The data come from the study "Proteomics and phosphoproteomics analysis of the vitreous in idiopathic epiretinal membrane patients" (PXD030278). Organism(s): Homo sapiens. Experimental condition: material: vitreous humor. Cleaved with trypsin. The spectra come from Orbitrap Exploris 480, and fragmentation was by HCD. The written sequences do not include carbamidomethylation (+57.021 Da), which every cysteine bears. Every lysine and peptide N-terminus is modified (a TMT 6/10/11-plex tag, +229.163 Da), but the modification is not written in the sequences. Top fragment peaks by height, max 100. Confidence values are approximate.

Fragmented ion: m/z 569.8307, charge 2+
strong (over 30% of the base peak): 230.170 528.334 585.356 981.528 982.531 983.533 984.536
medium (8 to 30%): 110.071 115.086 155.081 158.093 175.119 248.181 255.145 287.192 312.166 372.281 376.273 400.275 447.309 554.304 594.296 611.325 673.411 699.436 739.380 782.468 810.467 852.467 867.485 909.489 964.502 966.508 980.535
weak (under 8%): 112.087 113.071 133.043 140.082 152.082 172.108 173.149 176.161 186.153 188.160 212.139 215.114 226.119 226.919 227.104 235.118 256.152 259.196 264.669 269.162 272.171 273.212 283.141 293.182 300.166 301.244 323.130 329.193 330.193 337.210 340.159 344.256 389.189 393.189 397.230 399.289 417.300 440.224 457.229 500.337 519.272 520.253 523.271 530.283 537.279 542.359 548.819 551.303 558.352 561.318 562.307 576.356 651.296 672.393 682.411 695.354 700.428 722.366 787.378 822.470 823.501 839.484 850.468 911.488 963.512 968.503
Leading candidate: GIQGPQGPR (high)
Mods: only the fixed ones
Theoretical neutral mass: 1137.6457 Da
Precursor error: +1.0 ppm
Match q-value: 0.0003
Protein: Collagen alpha-1(II) chain (COL2A1, P02458)
Position in protein: 1107-1115
Observed mass: 1137.647 Da
Residues whose order the peaks leave open: none
Fragment assignments: 112.087 is Imm-R-NH3 | 158.093 is y1-NH3 | 175.119 is y1 | 230.170 is cleaved tag | 255.145 is y2-NH3 | 259.196 is a1 | 272.171 is y2 | 283.141 is int QGP | 287.192 is b1 | 312.166 is y3-NH3 | 329.193 is y3 | 340.159 is int GPQG | 372.281 is a2 | 400.275 is b2 | 440.224 is y4-NH3 | 500.337 is a3 | 528.334 is b3 | 537.279 is y5-NH3 | 554.304 is y5 | 561.318 is p-NH3(2+) | 585.356 is b4 | 594.296 is y6-NH3 | 611.325 is y6 | 682.411 is b5 | 739.380 is y7 | 782.468 is a6 | 810.467 is b6 | 850.468 is b7-NH3 | 852.467 is y8 | 867.485 is b7